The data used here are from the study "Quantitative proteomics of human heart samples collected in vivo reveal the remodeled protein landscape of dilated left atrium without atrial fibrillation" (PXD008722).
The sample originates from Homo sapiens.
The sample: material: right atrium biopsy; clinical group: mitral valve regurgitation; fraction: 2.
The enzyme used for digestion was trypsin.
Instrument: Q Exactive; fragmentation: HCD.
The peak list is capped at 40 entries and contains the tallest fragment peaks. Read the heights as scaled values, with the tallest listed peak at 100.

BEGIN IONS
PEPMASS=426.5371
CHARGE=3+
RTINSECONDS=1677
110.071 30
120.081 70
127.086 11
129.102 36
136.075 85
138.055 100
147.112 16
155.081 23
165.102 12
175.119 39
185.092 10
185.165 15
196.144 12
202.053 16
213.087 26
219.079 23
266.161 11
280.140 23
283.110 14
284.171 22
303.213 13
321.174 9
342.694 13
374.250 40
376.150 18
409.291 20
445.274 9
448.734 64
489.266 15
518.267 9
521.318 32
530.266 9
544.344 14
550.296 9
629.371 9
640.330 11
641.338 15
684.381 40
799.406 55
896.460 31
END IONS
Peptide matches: {"AM(ox)YPDYFAKR": "99%"}
PTMs: oxidation on M2
Cleavages seen: 8 of 9
Protein's organism: Homo sapiens
Neutral mass: 1276.589 Da
Labelled peaks:
120.08,imm(F)
136.08,imm(Y)
155.08,b2-CH4SO
175.12,y1
185.09,internal PD-CO
213.09,internal PD
219.08,b2
303.21,y2
342.69,y5++
374.25,y3
376.15,internal YPD
448.73,y7++
521.32,y4
530.27,y8++
684.38,y5
799.41,y6
896.46,y7